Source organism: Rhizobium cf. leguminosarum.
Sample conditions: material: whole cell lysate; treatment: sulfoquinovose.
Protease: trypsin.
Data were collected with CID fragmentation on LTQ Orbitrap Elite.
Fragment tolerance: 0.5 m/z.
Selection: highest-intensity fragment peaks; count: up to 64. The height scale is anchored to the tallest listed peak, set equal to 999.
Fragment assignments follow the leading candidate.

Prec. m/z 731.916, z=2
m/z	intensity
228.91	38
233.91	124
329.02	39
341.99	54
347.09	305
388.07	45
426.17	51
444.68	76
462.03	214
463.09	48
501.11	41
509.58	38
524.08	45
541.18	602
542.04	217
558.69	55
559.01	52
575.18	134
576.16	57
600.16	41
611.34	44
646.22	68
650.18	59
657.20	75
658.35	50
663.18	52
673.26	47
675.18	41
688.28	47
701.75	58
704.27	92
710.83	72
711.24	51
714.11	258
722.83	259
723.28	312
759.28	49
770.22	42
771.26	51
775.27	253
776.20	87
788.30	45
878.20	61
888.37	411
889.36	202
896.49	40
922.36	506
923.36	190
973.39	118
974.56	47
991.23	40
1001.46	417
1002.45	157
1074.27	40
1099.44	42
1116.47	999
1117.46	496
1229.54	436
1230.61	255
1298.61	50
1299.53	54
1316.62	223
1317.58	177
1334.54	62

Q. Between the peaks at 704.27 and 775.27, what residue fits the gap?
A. Gap 71.00: alanine (A), residue mass 71.04.

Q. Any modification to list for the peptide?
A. No reportable modification.

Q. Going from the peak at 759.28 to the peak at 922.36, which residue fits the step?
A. The gap is 163.08, which matches tyrosine (Y), residue mass 163.06.

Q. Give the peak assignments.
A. 233.91 [y2 +SK]; 347.09 [y3 +L]; 462.03 [y4 +D]; 575.18 [y5 +I]; 688.28 [y6 +L]; 759.28 [y7 +A]; 922.36 [y8 +Y]; 426.17 [b4]; 541.18 [b5 +D]; 704.27 [b6 +Y]; 775.27 [b7 +A]; 888.37 [b8 +L]; 1001.46 [b9 +I]; 1116.47 [b10 +D]; 1229.54 [b11 +L]; 1316.62 [b12 +S]; 329.02 [y3-H2O]; 524.08 [b5-NH3]; 1099.44 [b10-NH3]; 1298.61 [b12-H2O]; 1299.53 [b12-NH3]; 973.39 [a9]; 722.83 [p-H2O++]; 463.09 [y4 13C]; 542.04 [b5 13C]; 576.16 [y5 13C]; 776.20 [b7 13C]; 889.36 [b8 13C]; 923.36 [y8 13C]; 1002.45 [b9 13C]; 1117.46 [b10 13C]; 1230.61 [b11 13C]; 1317.58 [b12 13C]

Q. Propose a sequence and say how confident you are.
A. RVGIDYALIDLSK
Posterior probability: 99%
Other contenders: none in contention

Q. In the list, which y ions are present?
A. y2, y3, y4, y5, y6, y7 and y8.

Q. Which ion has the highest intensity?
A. The signal at m/z 1116.47 corresponds to b10, namely the first 10 residues (RVGIDYALID), charge 1+.